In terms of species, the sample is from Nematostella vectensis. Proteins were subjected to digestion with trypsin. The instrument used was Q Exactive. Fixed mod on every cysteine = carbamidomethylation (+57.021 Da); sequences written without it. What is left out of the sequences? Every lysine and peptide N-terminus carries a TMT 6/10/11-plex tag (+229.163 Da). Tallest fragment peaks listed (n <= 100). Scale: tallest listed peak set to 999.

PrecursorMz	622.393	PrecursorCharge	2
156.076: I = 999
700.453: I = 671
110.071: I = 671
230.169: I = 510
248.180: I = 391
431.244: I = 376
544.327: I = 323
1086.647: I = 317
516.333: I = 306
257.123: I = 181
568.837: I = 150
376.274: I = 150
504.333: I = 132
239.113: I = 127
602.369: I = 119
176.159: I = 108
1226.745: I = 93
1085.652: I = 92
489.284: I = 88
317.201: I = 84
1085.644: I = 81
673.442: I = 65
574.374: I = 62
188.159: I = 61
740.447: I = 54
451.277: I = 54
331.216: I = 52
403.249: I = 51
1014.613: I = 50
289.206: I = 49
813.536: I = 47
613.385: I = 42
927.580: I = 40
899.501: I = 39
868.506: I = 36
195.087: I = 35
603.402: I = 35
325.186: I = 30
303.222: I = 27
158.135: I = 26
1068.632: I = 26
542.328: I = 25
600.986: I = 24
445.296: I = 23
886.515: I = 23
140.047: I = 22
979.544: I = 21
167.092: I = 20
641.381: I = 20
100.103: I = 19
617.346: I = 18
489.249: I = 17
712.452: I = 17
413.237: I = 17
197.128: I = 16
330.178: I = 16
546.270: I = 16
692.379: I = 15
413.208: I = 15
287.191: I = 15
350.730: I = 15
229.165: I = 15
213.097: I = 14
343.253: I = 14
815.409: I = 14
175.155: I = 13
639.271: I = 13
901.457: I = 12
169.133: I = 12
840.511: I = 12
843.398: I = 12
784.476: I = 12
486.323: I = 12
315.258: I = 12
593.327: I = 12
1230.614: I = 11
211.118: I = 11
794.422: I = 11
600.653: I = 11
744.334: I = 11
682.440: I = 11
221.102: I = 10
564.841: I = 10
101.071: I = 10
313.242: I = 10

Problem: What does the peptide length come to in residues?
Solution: Residue count: 7.

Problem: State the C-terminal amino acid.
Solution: K, that is, lysine.

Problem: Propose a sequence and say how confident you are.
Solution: SNIPVQK, very high

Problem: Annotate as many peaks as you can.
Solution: 376.274 is y1; 504.333 is y2; 603.402 is y3; 700.453 is y4; 350.730 is y4 2+; 813.536 is y5; 927.580 is y6; 317.201 is b1; 431.244 is b2; 544.327 is b3; 641.381 is b4; 740.447 is b5; 868.506 is b6; 486.323 is y2-H2O; 682.440 is y4-H2O; 413.237 is b2-H2O; 289.206 is a1; 403.249 is a2; 516.333 is a3; 712.452 is a5; 840.511 is a6; 613.385 is precursor-H2O 2+; 325.186 is internal NIP; 101.071 is immonium Q; 230.169 is cleaved tag

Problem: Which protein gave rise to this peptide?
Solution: Uncharacterized protein (NEMVEDRAFT_v1g171940, A7SLQ1), residues 970 to 976.

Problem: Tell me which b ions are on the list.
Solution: b1, b2, b3, b4, b5 and b6.